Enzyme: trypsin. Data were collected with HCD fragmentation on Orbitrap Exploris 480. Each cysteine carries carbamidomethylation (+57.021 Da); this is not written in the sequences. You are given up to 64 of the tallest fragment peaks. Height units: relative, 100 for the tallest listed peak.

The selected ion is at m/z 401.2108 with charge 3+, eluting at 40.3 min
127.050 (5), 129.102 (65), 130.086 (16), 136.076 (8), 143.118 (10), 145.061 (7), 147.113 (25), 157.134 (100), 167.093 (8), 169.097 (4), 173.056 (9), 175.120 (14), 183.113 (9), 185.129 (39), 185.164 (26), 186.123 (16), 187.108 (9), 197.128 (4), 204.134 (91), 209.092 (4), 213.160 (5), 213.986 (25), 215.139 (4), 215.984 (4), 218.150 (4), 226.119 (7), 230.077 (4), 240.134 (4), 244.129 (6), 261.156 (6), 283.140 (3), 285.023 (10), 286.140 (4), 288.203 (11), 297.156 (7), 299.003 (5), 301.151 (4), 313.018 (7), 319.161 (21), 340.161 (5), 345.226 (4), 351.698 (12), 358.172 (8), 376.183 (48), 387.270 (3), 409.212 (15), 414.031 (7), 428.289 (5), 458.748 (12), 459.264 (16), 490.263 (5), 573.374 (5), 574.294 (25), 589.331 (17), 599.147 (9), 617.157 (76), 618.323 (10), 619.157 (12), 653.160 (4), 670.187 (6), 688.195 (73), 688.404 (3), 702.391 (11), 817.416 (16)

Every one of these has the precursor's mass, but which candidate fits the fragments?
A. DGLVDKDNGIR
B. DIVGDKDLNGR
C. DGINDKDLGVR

A (DGLVDKDNGIR).

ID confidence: almost certain, 99%
Interpreted peaks:
mz,ion
574.294,y5
459.264,y4
817.416,y7
409.212,y7++
175.120,y1
351.698,y6++
458.748,y8++
288.203,y2
702.391,y6
173.056,b2
145.061,a2
286.140,b3
345.226,y3